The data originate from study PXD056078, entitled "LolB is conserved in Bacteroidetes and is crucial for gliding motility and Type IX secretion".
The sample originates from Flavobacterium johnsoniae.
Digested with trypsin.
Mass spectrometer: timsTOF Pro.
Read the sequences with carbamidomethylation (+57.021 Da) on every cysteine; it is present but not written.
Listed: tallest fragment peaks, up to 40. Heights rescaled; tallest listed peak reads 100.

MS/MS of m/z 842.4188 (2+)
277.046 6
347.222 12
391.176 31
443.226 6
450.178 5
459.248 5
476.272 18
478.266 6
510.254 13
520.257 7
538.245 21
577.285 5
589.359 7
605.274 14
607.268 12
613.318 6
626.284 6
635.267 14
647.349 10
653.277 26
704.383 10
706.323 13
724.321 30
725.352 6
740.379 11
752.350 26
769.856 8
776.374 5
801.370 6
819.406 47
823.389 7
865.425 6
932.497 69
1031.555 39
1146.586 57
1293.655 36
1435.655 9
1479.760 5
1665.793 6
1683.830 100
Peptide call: FGWFDVIDDIEVTK
Confidence: near certain, 99%
Elemental formula: C80H114N16O24 | Calculated mass: 1682.8192 Da | Share of listed intensity explained: 76% | Stretches of unproven order: F1-G2, V12-K14
Fragment annotation: 347.22 y3, 476.27 y4, 589.36 y5, 704.38 y6, 819.41 y7, 932.50 y8, 1031.56 y9, 1146.59 y10, 1293.66 y11, 1479.76 y12, 740.38 y12++, 391.18 b3, 538.25 b4, 653.28 b5, 752.35 b6, 865.43 b7, 459.25 y4-NH3, 635.27 b5-H2O, 510.25 a4, 1683.83 precursor